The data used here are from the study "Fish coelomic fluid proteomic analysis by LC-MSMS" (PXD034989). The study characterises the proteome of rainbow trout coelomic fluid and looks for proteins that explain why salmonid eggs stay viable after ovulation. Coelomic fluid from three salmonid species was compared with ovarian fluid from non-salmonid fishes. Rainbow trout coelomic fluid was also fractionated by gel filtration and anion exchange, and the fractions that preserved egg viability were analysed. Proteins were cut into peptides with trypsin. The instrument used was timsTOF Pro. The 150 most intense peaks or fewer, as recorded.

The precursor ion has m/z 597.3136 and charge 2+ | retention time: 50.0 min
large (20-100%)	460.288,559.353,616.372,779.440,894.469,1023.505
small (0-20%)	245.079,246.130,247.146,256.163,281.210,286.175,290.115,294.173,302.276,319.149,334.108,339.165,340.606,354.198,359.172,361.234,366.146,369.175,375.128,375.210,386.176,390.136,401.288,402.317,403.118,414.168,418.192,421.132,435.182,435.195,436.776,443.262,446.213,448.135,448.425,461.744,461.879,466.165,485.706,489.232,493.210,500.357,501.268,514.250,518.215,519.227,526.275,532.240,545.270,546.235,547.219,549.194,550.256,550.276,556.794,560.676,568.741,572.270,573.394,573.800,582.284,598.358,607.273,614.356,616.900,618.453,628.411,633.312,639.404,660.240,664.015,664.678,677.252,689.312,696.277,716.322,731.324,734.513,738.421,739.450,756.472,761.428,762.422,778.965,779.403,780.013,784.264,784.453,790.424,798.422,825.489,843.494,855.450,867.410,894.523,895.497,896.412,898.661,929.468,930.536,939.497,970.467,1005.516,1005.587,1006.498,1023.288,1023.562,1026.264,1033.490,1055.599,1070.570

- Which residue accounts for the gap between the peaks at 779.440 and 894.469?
  Gap 115.029: aspartate (D), residue mass 115.027.

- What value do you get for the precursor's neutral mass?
  1192.613 Da. Working: subtract the proton mass 1.00728 from the m/z, then multiply by 2.

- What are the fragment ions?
  460.288 -> y4 | 559.353 -> y5 +V | 616.372 -> y6 +G | 779.440 -> y7 +Y | 894.469 -> y8 +D | 1023.505 -> y9 +E | 443.262 -> y4-NH3 | 761.428 -> y7-H2O | 762.422 -> y7-NH3 | 1006.498 -> y9-NH3 | 716.322 -> b7-H2O | 256.163 -> internal-GVV | 286.175 -> internal-VVS

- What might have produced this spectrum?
  - GLEDYGVVVSR	0.99

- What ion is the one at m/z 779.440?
  m/z 779.440 = y7; the last 7 residues (YGVVVSR), charge 1+.

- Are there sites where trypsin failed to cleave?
  Missed cleavages: none.

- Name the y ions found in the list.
  y4, y5, y6, y7, y8 and y9.